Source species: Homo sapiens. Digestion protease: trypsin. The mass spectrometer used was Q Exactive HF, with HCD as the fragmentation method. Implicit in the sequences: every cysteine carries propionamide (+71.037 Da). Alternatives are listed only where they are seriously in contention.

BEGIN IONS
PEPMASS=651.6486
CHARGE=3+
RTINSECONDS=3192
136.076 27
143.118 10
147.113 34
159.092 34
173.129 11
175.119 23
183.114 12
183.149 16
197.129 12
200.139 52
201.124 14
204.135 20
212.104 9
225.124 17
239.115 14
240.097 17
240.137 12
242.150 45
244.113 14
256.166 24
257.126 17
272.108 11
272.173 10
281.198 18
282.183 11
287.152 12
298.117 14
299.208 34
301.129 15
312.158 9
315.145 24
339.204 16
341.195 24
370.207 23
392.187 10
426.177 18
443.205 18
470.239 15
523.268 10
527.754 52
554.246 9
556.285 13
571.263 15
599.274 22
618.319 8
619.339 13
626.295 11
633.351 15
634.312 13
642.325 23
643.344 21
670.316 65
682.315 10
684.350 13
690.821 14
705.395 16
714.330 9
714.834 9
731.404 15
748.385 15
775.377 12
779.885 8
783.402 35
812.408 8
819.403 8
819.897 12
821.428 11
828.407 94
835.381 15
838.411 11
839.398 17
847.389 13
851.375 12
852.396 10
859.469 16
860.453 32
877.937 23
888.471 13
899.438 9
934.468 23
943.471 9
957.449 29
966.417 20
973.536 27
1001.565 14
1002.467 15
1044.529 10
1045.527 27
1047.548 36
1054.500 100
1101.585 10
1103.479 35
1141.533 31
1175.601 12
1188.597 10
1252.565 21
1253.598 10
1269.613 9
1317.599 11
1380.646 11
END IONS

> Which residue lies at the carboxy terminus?
Lysine, i.e. K.

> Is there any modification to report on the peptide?
None to report.

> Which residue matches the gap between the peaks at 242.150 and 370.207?
The separation is 128.057, consistent with glutamine (Q) at residue mass 128.059.

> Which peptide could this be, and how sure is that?
IQQWQQSPCIAEEHGK
How sure: 99%

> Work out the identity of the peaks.
1054.500: y9, 670.316: y6, 527.754: y9 2+, 242.150: b2, 783.402: y7, 147.113: y1, 159.092: W immonium, 1141.533: y10, 957.449: y8, 341.195: y3, 370.207: b3, 599.274: y5, 1252.565: y11-NH3, 204.135: y2, 443.205: int. QQW, 225.124: b2-NH3, 470.239: y4, 571.263: int. QQWQ, 690.821: y12-NH3 2+, 847.389: y14-H2O 2+, 556.285: b4, 684.350: b5, 626.295: y11-H2O 2+, 899.438: b7, 812.408: b6

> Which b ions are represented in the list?
b2, b3, b4, b5, b6 and b7.